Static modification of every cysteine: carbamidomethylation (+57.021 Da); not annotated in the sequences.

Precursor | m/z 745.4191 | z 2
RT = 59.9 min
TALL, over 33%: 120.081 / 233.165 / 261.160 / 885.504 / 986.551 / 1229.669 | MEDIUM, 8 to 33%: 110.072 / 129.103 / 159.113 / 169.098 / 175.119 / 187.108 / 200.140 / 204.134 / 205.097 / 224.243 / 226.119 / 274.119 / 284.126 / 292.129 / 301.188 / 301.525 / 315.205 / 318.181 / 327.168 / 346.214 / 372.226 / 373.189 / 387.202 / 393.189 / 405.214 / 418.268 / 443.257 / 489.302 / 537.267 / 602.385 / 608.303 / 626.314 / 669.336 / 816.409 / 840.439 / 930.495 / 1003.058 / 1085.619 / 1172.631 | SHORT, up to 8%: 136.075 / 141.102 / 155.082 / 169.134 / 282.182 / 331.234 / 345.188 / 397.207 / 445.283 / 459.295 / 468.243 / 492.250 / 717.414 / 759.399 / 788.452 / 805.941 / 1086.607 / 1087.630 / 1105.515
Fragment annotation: {"y3": 331.234, "y4": 418.268, "y5": 489.302, "y6": 602.385, "y7": 717.414, "y8": 788.452, "y9": 885.504, "y9^2+": 443.257, "y10": 986.551, "y11": 1085.619, "y13": 1229.669, "b2": 261.160, "b3": 318.181, "b4": 405.214, "y1-H2O": 129.103, "b4-H2O": 387.202, "a2": 233.165, "int PA-CO": 141.102, "int SV-CO": 159.113, "int PA": 169.098, "int SV": 187.108, "int FG": 205.097, "int FGS-H2O": 274.119, "int PAD": 284.126, "int FGS": 292.129, "int PADI": 397.207, "int PADIA": 468.243, "immonium F": 120.081}
Shortlist:
- LFGSVTPADIASAIK (prob. 0.99)
Modified residues: none
Elemental formula: C68H112N16O21
Mass error: +3.3 ppm
Share of listed intensity explained: 65%
Cleavages seen: 11 of 14
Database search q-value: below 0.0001
Taxon: Streptomyces peucetius
Neutral mass: 1488.824 Da
Stretches of unproven order: L1-F2, A13-K15

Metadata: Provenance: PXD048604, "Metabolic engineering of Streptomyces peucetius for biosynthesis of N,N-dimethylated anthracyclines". The sample originates from Streptomyces peucetius subsp. caesius. enzyme=trypsin. Setup: Q Exactive HF, HCD.